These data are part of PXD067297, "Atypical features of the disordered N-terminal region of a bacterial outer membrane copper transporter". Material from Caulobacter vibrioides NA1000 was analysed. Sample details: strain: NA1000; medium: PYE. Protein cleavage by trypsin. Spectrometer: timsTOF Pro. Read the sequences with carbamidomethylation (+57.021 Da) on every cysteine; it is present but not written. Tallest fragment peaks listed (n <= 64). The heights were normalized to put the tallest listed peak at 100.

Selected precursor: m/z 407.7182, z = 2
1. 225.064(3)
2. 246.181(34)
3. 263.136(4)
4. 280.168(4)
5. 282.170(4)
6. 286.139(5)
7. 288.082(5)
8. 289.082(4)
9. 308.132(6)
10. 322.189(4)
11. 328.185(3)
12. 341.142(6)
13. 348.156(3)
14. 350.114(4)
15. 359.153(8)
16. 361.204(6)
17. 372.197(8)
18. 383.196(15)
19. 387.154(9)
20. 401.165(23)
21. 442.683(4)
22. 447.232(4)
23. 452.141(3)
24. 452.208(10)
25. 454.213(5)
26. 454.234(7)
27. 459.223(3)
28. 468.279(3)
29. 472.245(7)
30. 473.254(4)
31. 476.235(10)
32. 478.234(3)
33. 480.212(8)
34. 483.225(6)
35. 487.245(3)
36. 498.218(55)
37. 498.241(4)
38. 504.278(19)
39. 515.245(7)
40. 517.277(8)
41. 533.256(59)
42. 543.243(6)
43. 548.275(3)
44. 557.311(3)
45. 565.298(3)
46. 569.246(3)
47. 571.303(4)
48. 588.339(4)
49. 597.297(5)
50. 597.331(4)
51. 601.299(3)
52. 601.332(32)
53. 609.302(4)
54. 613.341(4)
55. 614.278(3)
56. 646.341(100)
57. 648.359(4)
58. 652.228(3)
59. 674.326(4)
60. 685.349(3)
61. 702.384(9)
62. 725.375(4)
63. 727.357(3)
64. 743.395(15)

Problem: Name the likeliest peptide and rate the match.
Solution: {"APLGDDVK": 0.99}

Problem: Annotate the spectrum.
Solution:
y(2) 246.181
internal LGD 286.139
internal GDD 288.082
y(3) 361.204
y(7)++ 372.197
internal GDDV 387.154
internal LGDD 401.165
b(5) 454.234
y(4) 476.235
internal PLGDD 498.218
y(5)-H2O 515.245
y(5) 533.256
b(6) 569.246
y(6) 646.341
y(7)-H2O 725.375
y(7) 743.395

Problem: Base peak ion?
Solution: The m/z 646.341 peak is y(6), meaning the last 6 residues (LGDDVK), charge 1+.

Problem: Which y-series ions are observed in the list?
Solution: y2, y3, y4, y5, y6 and y7.